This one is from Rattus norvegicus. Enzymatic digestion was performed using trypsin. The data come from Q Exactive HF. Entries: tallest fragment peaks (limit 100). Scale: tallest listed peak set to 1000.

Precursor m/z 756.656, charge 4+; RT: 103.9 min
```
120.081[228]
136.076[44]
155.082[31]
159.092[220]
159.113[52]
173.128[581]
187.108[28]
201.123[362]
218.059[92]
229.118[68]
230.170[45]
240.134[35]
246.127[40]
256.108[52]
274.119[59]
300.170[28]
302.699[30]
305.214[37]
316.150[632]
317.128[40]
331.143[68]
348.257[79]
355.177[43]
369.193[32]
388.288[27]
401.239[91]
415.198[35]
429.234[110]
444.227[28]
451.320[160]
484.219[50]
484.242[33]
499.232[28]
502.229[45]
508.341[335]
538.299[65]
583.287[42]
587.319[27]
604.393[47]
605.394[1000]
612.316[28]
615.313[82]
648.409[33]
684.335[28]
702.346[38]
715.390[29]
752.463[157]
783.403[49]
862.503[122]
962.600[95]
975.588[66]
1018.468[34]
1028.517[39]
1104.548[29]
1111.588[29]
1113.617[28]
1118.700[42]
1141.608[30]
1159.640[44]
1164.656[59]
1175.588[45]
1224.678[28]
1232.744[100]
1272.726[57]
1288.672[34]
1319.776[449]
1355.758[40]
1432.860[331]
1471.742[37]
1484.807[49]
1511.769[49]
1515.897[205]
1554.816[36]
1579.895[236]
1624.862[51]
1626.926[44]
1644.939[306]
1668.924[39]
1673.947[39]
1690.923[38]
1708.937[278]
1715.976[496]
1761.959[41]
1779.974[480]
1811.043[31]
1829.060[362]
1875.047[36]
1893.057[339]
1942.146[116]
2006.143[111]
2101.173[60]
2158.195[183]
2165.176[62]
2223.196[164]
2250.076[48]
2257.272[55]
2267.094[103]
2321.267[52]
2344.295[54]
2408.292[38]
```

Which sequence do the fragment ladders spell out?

Precursor m/z 756.656 at 4+ works out to 3022.595 Da neutral mass.

y ladder, read from the C-terminal end, beginning with water plus a proton (19.018):
y1 451.320: +432.302 = K(+304.21)
y2 508.341: +57.021 = G
y3 605.394: +97.053 = P
y4 752.463: +147.069 = F
y6 962.600: +210.137 = possibly L/I + P (order not shown)
y7 1118.700: +156.100 = R
y8 1232.744: +114.044 = N
y9 1319.776: +87.032 = S
y10 1432.860: +113.084 = L/I
y11 1579.895: +147.035 = M(+15.99)
y12 1708.937: +129.042 = E
y13 1779.974: +71.037 = A
y14 1893.057: +113.083 = L/I
y15 2006.143: +113.086 = L/I
y17 2223.196: +217.053 = possibly C(+57.02) + G (order not shown)
Intact peptide (MH+) less the final y ion: 800.41 = a stretch that the mass alone does not identify

b series, read from the N-terminus, starting from a proton (1.007):
b2 201.123: +200.116 = possibly L/I + S, or T + V (order not shown)
b3 316.150: +115.027 = D
b4 429.234: +113.084 = L/I
b5 615.313: +186.079 = W
b6 702.346: +87.033 = S
b? 1018.468: +316.122 = possibly C(+57.02) + R (order not shown)

Given the precursor mass, the b ion at 702.346 and the y ion at 2223.196 break bonds that are 99.07 apart: V

Sequence with mass gaps: (200.116 Da)DLWSV(217.053 Da)LLAEM(ox)LSNR(210.137 Da)FPGK(tmtpro). Read L as L or I.

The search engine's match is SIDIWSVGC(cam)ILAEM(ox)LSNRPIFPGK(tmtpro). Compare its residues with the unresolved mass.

SI accounts for the 200.116 gap (calc. 200.116).
GC(cam) accounts for the 217.053 gap (calc. 217.052).
PI accounts for the 210.137 gap (calc. 210.137).
Peptide mass: 3022.594 Da (calculated).

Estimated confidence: 99%
Assigned peaks: 605.394 y3, 316.150 b3, 173.128 a2, 1715.976 y13-CH4SO, 1779.974 y13, 1319.776 y9, 1829.060 y14-CH4SO, 201.123 b2, 1893.057 y14, 508.341 y2, 1432.860 y10, 1644.939 y12-CH4SO, 1708.937 y12, 1579.895 y11, 120.081 Imm-F, 159.092 Imm-W, 1515.897 y11-CH4SO, 2223.196 y17, 451.320 y1, 752.463 y4, 1942.146 y15-CH4SO, 2006.143 y15, 429.234 b4, 1232.744 y8, 962.600 y6, 218.059 internal GC(cam), 401.239 a4, 615.313 b5, 331.143 internal GC(cam)I, 229.118 internal ID, 274.119 internal WS, 256.108 internal WS-H2O, 159.113 internal SV-CO, 783.403 b7-H2O, 502.229 internal DIWS, 1118.700 y7, 1761.959 y13-H2O, 317.128 internal VGC(cam), 1690.923 y12-H2O, 702.346 b6, 305.214 intact tag, 1875.047 y14-H2O, 415.198 internal DIW, 1018.468 b9, 155.082 internal PG, 187.108 internal SV, 684.335 b6-H2O, 300.170 internal IW, 444.227 internal GC(cam)IL, 587.319 a5